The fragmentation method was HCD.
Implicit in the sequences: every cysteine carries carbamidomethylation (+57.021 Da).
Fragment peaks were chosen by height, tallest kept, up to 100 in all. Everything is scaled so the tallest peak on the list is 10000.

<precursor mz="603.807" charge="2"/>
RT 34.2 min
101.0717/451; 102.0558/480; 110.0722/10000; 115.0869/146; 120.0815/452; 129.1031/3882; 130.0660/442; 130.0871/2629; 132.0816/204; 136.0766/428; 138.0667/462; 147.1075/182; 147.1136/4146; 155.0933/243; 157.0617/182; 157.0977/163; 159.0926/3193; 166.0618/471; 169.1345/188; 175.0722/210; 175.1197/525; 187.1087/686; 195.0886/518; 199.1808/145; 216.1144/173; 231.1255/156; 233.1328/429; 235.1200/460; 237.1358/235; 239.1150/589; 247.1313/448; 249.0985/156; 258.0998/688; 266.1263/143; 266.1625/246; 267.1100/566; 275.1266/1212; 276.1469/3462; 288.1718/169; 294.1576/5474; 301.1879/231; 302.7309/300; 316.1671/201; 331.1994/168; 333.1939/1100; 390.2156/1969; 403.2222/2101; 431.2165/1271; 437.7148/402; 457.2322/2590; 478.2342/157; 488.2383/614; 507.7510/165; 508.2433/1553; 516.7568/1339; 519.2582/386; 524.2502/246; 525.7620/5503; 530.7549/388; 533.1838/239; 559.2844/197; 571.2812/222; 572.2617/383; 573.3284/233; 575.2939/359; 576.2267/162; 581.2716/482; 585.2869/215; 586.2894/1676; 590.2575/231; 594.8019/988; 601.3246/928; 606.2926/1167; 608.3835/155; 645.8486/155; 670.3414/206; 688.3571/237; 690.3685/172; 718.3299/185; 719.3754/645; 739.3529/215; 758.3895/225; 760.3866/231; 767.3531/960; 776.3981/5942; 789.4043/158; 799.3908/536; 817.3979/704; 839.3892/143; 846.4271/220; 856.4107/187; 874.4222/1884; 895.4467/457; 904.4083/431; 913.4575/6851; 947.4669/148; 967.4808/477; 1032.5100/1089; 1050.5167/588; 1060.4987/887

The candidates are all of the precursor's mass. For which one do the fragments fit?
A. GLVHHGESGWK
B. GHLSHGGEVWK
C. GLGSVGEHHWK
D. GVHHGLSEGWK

Option D: GVHHGLSEGWK. Series b and y, matched ions: 11 for A, 8 for B, 7 for C and 23 for D.

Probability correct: 99%
Peak assignments:
* 102.0558 = Imm-E
* 110.0722 = Imm-H
* 129.1031 = a(2)
* 130.0871 = y(1)-NH3
* 147.1136 = y(1)
* 157.0977 = b(2)
* 159.0926 = Imm-W
* 195.0886 = HG internal
* 237.1358 = VH internal
* 247.1313 = HH-CO internal
* 266.1625 = a(3)
* 275.1266 = HH internal
* 276.1469 = b(3)-H2O
* 294.1576 = b(3)
* 316.1671 = y(2)-NH3
* 333.1939 = y(2)
* 390.2156 = y(3)
* 403.2222 = a(4)
* 431.2165 = b(4)
* 437.7148 = b(9)++
* 457.2322 = y(8)++
* 488.2383 = b(5)
* 516.7568 = y(9)-H2O++
* 519.2582 = y(4)
* 525.7620 = y(9)++
* 530.7549 = b(10)++
* 573.3284 = a(6)
* 575.2939 = y(10)++
* 594.8019 = precursor-H2O++
* 601.3246 = b(6)
* 606.2926 = y(5)
* 670.3414 = b(7)-H2O
* 688.3571 = b(7)
* 719.3754 = y(6)
* 758.3895 = y(7)-H2O
* 776.3981 = y(7)
* 789.4043 = a(8)
* 799.3908 = b(8)-H2O
* 817.3979 = b(8)
* 846.4271 = a(9)
* 856.4107 = b(9)-H2O
* 874.4222 = b(9)
* 895.4467 = y(8)-H2O
* 913.4575 = y(8)
* 1032.5100 = y(9)-H2O
* 1050.5167 = y(9)
* 1060.4987 = b(10)